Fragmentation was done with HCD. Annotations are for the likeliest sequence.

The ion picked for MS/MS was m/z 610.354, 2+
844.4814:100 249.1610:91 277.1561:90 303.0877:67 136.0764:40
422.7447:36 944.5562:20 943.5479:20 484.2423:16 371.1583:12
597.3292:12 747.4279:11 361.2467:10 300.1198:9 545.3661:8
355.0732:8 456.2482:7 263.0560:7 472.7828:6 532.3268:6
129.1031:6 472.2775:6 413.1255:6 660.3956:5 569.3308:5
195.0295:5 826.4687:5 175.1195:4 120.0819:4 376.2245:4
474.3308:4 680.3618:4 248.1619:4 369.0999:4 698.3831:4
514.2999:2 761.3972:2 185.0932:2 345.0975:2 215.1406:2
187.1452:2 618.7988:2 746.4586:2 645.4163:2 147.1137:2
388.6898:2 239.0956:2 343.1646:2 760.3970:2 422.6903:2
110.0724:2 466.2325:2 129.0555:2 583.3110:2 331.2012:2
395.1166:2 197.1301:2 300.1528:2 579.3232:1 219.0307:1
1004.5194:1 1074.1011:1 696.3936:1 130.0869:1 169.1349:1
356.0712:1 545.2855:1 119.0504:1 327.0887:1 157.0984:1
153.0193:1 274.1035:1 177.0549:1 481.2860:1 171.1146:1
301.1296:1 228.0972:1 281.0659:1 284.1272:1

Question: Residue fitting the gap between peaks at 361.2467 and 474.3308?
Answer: The difference is 113.0841, which corresponds to leucine or isoleucine (L/I), residue mass 113.0841.

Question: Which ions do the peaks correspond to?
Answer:
y1 +K: 147.1137
y2 +T: 248.1619
y3 +L: 361.2467
y4 +L: 474.3308
y5 +A: 545.3661
y6 +D: 660.3956
y7 +S: 747.4279
y8 +P: 844.4814
y8(2+): 422.7447
y9 +V: 943.5479
y9(2+): 472.2775
b2 +YL: 277.1561
b3 +V: 376.2245
y1-H2O: 129.1031
y1-NH3: 130.0869
y8-H2O: 826.4687
a2: 249.1610
internal PS-CO: 157.0984
internal VP-CO: 169.1349
internal PS: 185.0932
internal LT-CO: 187.1452
internal VP: 197.1301
internal LT: 215.1406
internal SDA: 274.1035
internal PSD: 300.1198
internal PSDA: 371.1583
internal PSDAL: 484.2423
internal PSDALL: 597.3292
immonium Y: 136.0764
y9(2+)+i: 472.7828
y9+i: 944.5562

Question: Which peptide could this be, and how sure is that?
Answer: YLVPSDALLTK [firm]

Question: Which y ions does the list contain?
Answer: y1, y2, y3, y4, y5, y6, y7, y8 and y9.

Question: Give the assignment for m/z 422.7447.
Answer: The peak at m/z 422.7447 is y8(2+): the last 8 residues (PSDALLTK), charge 2+.

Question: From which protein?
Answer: Caspase recruitment domain-containing protein 8 (CARD8, Q9Y2G2), residues 335 to 345.